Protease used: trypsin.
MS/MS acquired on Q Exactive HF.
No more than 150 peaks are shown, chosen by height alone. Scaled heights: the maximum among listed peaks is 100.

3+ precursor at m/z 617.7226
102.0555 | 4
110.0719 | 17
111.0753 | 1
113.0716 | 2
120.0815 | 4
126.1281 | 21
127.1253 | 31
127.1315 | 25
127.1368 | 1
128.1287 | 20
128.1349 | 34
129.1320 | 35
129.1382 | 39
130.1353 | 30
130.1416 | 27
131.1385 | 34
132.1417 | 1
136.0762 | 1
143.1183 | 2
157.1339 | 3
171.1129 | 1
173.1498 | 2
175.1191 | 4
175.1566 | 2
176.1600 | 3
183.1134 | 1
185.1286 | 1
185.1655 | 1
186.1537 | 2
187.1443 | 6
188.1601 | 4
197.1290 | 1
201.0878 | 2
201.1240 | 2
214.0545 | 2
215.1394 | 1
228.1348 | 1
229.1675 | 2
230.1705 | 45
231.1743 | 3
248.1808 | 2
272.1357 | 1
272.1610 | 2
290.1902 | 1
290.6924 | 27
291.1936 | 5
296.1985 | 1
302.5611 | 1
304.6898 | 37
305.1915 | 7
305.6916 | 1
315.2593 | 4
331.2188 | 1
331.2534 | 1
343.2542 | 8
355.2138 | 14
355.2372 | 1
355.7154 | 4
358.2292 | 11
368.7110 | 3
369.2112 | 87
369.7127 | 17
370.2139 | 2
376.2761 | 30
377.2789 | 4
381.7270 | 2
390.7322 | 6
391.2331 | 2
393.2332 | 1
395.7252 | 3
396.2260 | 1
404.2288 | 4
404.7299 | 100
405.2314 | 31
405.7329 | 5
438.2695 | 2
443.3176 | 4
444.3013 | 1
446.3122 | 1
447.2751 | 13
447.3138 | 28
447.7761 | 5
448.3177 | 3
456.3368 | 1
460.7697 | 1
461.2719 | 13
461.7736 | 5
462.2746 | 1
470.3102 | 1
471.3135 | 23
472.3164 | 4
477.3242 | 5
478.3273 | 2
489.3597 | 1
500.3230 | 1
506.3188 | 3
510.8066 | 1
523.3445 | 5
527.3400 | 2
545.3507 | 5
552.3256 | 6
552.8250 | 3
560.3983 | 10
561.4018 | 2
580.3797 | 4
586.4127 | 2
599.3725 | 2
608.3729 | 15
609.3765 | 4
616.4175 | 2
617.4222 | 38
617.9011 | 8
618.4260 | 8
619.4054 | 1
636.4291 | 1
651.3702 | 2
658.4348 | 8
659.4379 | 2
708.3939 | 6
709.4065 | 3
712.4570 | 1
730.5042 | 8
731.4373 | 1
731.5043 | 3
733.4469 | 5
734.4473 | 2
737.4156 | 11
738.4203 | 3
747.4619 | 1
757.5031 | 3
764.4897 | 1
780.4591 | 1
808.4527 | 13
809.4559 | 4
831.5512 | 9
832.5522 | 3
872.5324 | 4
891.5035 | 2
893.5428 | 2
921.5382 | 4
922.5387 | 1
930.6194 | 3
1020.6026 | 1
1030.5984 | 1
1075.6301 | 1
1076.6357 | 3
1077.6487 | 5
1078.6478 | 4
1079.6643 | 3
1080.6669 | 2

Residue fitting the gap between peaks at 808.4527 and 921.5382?
The step is 113.0855; leucine or isoleucine (L/I) has residue mass 113.0841 and matches it.

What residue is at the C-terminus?
Lysine, i.e. K.

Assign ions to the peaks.
376.2761 -> y1 +K(+229.16); 447.3138 -> y2 +A; 560.3983 -> y3 +L; 730.5042 -> y5 +LG; 831.5512 -> y6 +T; 930.6194 -> y7 +V; 747.4619 -> y12^2; 358.2292 -> b1 +(+229.16)-Q; 471.3135 -> b2 +L; 608.3729 -> b3 +H; 304.6898 -> b3^2; 737.4156 -> b4 +E; 369.2112 -> b4^2; 808.4527 -> b5 +A; 404.7299 -> b5^2; 921.5382 -> b6 +I; 461.2719 -> b6^2; 1020.6026 -> b7 +V; 510.8066 -> b7^2; 395.7252 -> b5-H2O^2; 552.3256 -> b8-H2O^2; 443.3176 -> a2; 580.3797 -> a3; 780.4591 -> a5; 893.5428 -> a6; 143.1183 -> int LG-CO; 157.1339 -> int AI-CO; 171.1129 -> int LG; 183.1134 -> int VT-H2O; 185.1286 -> int AI; 187.1443 -> int TL-CO; 197.1290 -> int TL-H2O; 201.0878 -> int EA; 201.1240 -> int VT; 215.1394 -> int TL; 272.1610 -> int TLG; 355.2372 -> int LGLA; 102.0555 -> Imm-E; 110.0719 -> Imm-H; 230.1705 -> tag ion; 126.1281 -> tag reporter; 127.1253 -> tag reporter; 127.1315 -> tag reporter; 127.1368 -> tag reporter; 128.1287 -> tag reporter; 128.1349 -> tag reporter; 129.1320 -> tag reporter; 129.1382 -> tag reporter; 130.1353 -> tag reporter; 130.1416 -> tag reporter; 131.1385 -> tag reporter; 111.0753 -> Imm-H 13C; 132.1417 -> tag reporter 13C; 231.1743 -> tag ion 13C; 305.1915 -> b3^2 13C; 305.6916 -> b3^2 13C2; 369.7127 -> b4^2 13C; 370.2139 -> b4^2 13C2; 377.2789 -> y1 13C; 396.2260 -> b5-H2O^2 13C; 405.2314 -> b5^2 13C; 405.7329 -> b5^2 13C2; 448.3177 -> y2 13C; 461.7736 -> b6^2 13C; 462.2746 -> b6^2 13C2; 472.3164 -> b2 13C; 552.8250 -> b8-H2O^2 13C; 561.4018 -> y3 13C; 609.3765 -> b3 13C; 731.5043 -> y5 13C; 738.4203 -> b4 13C; 809.4559 -> b5 13C; 832.5522 -> y6 13C; 922.5387 -> b6 13C

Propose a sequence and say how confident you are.
(+229.16)-QLHEAIVTLGLAK(+229.16)
Match probability: 0.99